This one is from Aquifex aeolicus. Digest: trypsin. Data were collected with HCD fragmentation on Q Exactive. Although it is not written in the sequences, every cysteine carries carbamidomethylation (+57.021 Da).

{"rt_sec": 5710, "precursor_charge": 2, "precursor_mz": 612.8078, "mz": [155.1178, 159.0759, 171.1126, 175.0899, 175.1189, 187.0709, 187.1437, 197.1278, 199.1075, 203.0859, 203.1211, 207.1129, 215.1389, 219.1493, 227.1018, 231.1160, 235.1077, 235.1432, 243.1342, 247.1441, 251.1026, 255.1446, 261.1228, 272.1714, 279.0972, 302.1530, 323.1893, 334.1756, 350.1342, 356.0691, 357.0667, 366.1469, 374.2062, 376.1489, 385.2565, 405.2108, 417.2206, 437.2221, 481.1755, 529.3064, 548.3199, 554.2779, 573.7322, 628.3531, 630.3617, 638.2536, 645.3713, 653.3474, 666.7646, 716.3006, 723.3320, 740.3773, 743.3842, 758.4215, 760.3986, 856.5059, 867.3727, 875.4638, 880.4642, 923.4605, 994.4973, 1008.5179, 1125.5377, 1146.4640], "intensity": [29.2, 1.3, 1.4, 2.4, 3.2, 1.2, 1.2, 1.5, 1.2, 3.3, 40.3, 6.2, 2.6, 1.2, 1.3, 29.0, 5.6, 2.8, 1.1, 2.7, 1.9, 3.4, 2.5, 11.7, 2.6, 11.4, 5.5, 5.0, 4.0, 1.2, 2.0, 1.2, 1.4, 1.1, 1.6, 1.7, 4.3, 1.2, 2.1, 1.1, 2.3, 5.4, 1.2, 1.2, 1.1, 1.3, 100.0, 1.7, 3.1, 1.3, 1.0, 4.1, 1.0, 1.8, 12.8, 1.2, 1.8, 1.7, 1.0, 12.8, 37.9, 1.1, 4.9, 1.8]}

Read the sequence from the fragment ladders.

Charge 2+ and m/z 612.8078 put the neutral mass of the precursor at 1223.601 Da.

We read the y series from the C-terminus, starting from water plus a proton (19.018):
y1 175.1189: +156.1011 = R
y2 272.1714: +97.0525 = P
y3 385.2565: +113.0851 = L/I
y4 548.3199: +163.0634 = Y
y5 645.3713: +97.0514 = P
y6 760.3986: +115.0273 = D
y7 923.4605: +163.0619 = Y
y8 994.4973: +71.0368 = A
y9 1125.5377: +131.0404 = M
Going from the last y ion to the whole peptide (MH+): 99.07 = V

b series read N-terminus first; origin at a proton (1.007):
b2 231.1160: +230.1087 = possibly E + T, or M + V (order not shown)
b3 302.1530: +71.0370 = A

Peptide match VMAYDPYIPR; calc. mass 1223.601 Da. The ladders do not distinguish L from I.

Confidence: high, 99%
Fragment ions: internal-MA-CO (175.0899), y1 (175.1189), internal-MA (203.0859), a2 (203.1211), internal-AY-CO (207.1129), b2 (231.1160), internal-AY (235.1077), internal-YD-CO (251.1026), y2-NH3 (255.1446), internal-PY (261.1228), y2 (272.1714), internal-YD (279.0972), b3 (302.1530), y5++ (323.1893), internal-AYD (350.1342), internal-MAY (366.1469), internal-PYI (374.2062), internal-YDP (376.1489), y3 (385.2565), internal-MAYD (481.1755), y4 (548.3199), y5 (645.3713), y6 (760.3986), y7 (923.4605), y8 (994.4973), y9 (1125.5377)